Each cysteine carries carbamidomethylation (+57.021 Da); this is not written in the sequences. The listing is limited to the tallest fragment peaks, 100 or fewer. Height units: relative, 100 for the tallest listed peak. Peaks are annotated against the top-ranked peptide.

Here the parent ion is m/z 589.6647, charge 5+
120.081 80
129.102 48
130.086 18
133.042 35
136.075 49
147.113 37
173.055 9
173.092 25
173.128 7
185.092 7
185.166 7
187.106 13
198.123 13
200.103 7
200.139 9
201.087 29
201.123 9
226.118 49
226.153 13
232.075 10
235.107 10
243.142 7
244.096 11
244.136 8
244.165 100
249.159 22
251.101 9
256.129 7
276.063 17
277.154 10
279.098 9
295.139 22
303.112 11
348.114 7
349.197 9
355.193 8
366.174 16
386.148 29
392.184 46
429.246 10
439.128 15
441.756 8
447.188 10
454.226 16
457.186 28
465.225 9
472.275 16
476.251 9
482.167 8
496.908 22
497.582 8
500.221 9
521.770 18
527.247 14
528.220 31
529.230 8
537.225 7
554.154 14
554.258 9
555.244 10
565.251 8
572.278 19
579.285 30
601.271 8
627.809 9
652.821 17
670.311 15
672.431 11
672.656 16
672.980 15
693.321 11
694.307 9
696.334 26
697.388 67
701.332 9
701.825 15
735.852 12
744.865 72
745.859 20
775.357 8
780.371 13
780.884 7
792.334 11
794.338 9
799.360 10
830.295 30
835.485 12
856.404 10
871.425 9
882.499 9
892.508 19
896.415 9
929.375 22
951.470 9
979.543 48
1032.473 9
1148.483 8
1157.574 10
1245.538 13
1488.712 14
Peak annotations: y1 +K (147.113), y2 +P (244.165), y3++ +E (187.106), y4 +V (472.275), y6 +PQ (697.388), y6++ (349.197), y8 +GK (882.499), y8++ (441.756), y9++ +C (521.770), y10 +D (1157.574), y10++ (579.285), y11++ +F (652.821), y12++ +S (696.334), y13 +P (1488.712), y13++ (744.865), y13+++ (496.908), y14++ +A (780.371), y18+++ (672.656), b2 +LY (277.154), b3 +D (392.184), b4 +Y (555.244), b6 +CD (830.295), b7 +V (929.375), y1-H2O (129.102), y1-NH3 (130.086), y2-H2O (226.153), y3-H2O (355.193), y13-H2O++ (735.852), b4-H2O (537.225), a2 (249.159), a4 (527.247), internal PS (185.092), internal PQ-CO (198.123), internal PQ (226.118), internal CA (232.075), internal SF (235.107), internal YD-CO (251.101), internal APS (256.129), internal CD (276.063), internal YD (279.098), internal CAA (303.112), internal PQC (386.148), internal DYC (439.128), internal PSFD (447.188), internal PQVE (454.226), internal PQCA (457.186), internal PQCAA (528.220), internal DYCD (554.154), imm F (120.081), imm C(cam) (133.042), imm Y (136.075)
Proposed peptide: LYDYCDVPQCAAPSFDCGKPQVEPK, 0.99
Theoretical neutral mass: 2943.2878 Da | Precursor mass error: -0.2 ppm | Intensity explained: 67% | Bonds covered: 17 of 24 | Residues whose order the peaks leave open: L1-Y2, C5-D6, P8-A11, G18-K19, P20-Q21

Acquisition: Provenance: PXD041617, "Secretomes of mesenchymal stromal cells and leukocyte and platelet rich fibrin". The sample material stems from Homo sapiens. The study compares the secreted proteome of human bone marrow mesenchymal stromal cells with that of leukocyte- and platelet-rich fibrin, an established growth-factor therapy, in the context of wound healing and regeneration. Conditioned media from three donors per group were analysed by label-free quantitative proteomics, with an additional pooled sample per group. Conditions of this sample: material: L-PRF conditioned medium; extract: conditioned medium, 3 kDa ultrafiltration. The proteins underwent trypsin digestion. Spectra from LTQ Orbitrap Elite, fragmentation method HCD.